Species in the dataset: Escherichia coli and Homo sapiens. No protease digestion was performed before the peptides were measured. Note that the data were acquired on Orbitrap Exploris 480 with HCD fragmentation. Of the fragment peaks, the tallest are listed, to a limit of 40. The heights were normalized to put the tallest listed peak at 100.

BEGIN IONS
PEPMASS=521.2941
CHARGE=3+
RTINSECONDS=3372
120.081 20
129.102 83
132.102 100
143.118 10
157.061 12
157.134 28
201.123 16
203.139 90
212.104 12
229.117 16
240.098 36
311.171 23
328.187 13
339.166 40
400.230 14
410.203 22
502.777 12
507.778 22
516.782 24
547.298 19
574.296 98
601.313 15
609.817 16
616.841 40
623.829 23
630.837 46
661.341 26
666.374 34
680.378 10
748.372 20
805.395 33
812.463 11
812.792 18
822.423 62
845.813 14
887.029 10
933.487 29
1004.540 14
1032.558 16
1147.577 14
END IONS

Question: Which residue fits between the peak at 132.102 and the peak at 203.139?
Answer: The spacing of 71.037 matches alanine (A), whose residue mass is 71.037.

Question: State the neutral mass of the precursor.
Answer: 1560.860 Da, which is the difference m/z − 1.00728 multiplied by 3.

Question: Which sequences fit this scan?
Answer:
1. TRAAFNSGKVDIVAI | very strong

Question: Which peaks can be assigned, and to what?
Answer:
y1 132.10
y2 203.14
b4 400.23
b5 547.30
b6 661.34
b7 748.37
b8 805.40
b9 933.49
b10 1032.56
b10 2+ 516.78
b11 1147.58
b11 2+ 574.30
b12 2+ 630.84
b13 2+ 680.38
b10-H2O 2+ 507.78
int DI-CO 201.12
int DI 229.12
int VDI 328.19
immonium F 120.08